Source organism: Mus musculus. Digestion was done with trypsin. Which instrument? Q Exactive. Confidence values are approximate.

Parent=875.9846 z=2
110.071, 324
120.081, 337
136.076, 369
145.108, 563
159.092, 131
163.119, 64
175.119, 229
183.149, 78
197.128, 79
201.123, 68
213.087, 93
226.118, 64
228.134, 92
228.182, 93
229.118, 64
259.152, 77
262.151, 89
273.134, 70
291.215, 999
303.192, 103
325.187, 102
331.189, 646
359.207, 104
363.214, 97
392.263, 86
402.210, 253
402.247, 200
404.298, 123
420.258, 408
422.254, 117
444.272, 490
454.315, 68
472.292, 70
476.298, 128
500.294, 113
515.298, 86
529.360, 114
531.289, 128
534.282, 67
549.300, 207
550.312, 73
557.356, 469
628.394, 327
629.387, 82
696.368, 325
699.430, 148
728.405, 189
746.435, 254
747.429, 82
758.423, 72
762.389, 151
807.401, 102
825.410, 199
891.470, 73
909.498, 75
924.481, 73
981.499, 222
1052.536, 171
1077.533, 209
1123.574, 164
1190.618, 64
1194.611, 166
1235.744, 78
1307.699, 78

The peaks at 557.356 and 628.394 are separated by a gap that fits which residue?
Spacing 71.038 -> alanine (A), residue mass 71.037.

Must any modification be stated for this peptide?
Yes, the peptide carries an iTRAQ 4-plex tag on the N-terminus and an iTRAQ 4-plex tag on K13.

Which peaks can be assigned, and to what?
291.215  y1 +K[+144.1021]
420.258  y2 +E
549.300  y3 +E
696.368  y4 +F
825.410  y5 +E
924.481  y6 +V
981.499  y7 +G
1052.536  y8 +A
1123.574  y9 +A
1194.611  y10 +A
1307.699  y11 +L
331.189  b1 +[+144.1021]-W
444.272  b2 +L
557.356  b3 +L
628.394  b4 +A
699.430  b5 +A
402.247  y2-H2O
531.289  y3-H2O
807.401  y5-H2O
303.192  a1
529.360  a3
201.123  internal-VE-CO
228.134  internal-AGV
229.118  internal-VE
120.081  imm(F)
159.092  imm(W)
145.108  whole tag

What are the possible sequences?
[+144.1021]-WLLAAAGVEFEEK[+144.1021] [0.99]